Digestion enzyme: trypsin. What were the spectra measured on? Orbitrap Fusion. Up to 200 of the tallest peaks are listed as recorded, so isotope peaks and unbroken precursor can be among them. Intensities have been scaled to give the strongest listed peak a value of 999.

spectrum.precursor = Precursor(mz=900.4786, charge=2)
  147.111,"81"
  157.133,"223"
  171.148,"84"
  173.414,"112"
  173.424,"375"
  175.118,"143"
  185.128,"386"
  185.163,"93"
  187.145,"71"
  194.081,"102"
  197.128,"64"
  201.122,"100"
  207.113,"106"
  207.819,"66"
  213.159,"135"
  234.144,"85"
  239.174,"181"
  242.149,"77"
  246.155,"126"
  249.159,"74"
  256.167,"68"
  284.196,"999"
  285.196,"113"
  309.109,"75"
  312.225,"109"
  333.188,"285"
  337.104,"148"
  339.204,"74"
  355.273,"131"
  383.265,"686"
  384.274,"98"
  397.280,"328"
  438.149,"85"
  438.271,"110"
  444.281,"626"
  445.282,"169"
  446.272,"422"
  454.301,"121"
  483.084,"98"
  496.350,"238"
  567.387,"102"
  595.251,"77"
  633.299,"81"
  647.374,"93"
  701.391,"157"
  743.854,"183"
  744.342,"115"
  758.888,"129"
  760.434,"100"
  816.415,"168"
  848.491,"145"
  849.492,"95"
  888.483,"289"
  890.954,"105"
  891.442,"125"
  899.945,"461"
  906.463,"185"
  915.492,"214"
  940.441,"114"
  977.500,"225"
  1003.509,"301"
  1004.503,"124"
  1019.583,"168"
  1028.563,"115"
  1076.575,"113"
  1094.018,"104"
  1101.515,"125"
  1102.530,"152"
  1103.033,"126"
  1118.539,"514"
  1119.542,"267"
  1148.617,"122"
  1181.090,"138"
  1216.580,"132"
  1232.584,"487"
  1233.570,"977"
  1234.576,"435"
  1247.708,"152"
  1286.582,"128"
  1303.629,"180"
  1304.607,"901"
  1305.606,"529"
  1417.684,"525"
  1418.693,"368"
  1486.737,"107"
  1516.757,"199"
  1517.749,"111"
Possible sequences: {"ALVVLADN(deam)DQNTVLSAR": "almost certain"}
Formula: C76H130N22O28
Calculated mass: 1798.9425 Da
Precursor error: +0.1 ppm
Backbone bonds with an ion: 13 of 16
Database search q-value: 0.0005
From protein: Large ribosomal subunit protein uL4 (rplD, A0ABV1D9H1)
Position in protein: 151-167
Explained peaks: 157.133 a2, 175.118 y1, 185.128 b2, 185.163 LV-CO internal, 201.122 TV internal, 213.159 LV internal, 246.155 y2, 284.196 b3, 312.225 LVV internal, 333.188 y3, 383.265 b4, 446.272 y4, 496.350 b5, 567.387 b6, 758.888 y14^2, 760.434 y7, 888.483 y8, 1003.509 y9, 1101.515 y10-NH3, 1118.539 y10, 1119.542 y10 M+1, 1233.570 y11, 1234.576 y11 M+1, 1286.582 y12-H2O, 1304.607 y12, 1305.606 y12 M+1, 1417.684 y13, 1418.693 y13 M+1, 1516.757 y14, 1517.749 y14 M+1